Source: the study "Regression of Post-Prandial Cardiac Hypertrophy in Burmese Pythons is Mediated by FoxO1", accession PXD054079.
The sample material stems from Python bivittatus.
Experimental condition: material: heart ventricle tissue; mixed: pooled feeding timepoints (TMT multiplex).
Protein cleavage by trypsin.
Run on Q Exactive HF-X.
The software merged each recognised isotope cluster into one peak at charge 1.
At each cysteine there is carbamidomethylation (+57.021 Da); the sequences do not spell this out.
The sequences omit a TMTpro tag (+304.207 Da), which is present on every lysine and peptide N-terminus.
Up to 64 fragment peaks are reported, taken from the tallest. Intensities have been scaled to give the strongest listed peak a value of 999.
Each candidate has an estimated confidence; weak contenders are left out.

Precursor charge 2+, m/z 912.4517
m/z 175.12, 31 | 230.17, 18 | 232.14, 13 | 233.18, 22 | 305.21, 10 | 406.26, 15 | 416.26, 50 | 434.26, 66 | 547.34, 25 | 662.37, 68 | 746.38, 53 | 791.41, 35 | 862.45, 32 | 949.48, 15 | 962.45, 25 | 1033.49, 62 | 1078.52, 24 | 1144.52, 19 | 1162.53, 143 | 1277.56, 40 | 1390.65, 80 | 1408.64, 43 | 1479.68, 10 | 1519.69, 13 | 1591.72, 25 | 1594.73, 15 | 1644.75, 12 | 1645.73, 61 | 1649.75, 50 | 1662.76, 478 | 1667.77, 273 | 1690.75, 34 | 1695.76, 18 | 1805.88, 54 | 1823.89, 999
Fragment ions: 175.12: y1; 232.14: y2; 416.26: y4; 746.38: y7; 962.45: y9; 1033.49: y10; 1162.53: y11; 1277.56: y12; 1390.65: y13; 434.26: b1; 547.34: b2; 662.37: b3; 791.41: b4; 862.45: b5; 949.48: b6; 1078.52: b7; 1408.64: b10; 1479.68: b11; 1144.52: y11-H2O; 406.26: a1; 1823.89: parent; 305.21: tag ion
Possible identities:
  ELDEASESNEALGR, probability 0.99
Modified residues: only the fixed ones; Elemental formula: C68[13C]7H123N19[15N]2O31